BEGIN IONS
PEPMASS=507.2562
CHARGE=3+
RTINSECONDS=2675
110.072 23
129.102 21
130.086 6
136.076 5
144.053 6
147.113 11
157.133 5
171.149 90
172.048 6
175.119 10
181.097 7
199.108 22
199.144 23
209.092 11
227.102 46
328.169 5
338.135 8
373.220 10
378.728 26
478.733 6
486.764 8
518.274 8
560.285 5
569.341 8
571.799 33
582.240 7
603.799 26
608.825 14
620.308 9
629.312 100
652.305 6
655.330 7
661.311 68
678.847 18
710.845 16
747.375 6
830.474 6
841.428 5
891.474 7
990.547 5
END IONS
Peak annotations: y_1 +R at 175.119 | y_3 +PT at 373.220 | y_6^2 +NLR at 378.728 | y_8^2 +TD at 486.764 | y_9^2 +M[Oxidation] at 560.285 | y_10^2 +S at 603.799 | y_11^2 +D at 661.311 | y_12^2 +V at 710.845 | b_2 +VV at 199.144 | y_10-64^2 at 571.799 | y_11-64^2 at 629.312 | y_11-18^2 at 652.305 | y_12-64^2 at 678.847 | a_2 at 171.149 | internal PT-18 at 181.097 | internal PT at 199.108
Best match: VVDSM[Oxidation]TDNLRPTR
Conf.: near certain
Modifications: oxidation on M5; Chemical formula: C61H106N20O23S; Monoisotopic mass: 1518.7460 Da; Bonds covered: 8 of 12; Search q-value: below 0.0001; Measured neutral mass: 1518.747 Da; Stretches of unproven order: T6-D7, N8-R10, P11-T12

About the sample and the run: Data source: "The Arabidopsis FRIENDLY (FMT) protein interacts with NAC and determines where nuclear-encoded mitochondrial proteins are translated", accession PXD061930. Origin (species): Arabidopsis thaliana. Conditions of this sample: material: seedlings; time: 8 days growth, 6 h biotin labelling; medium: liquid medium; extract: streptavidin-purified biotinylated proteins, on-bead trypsin digest. The proteins underwent trypsin digestion. Data were collected on Q Exactive Plus.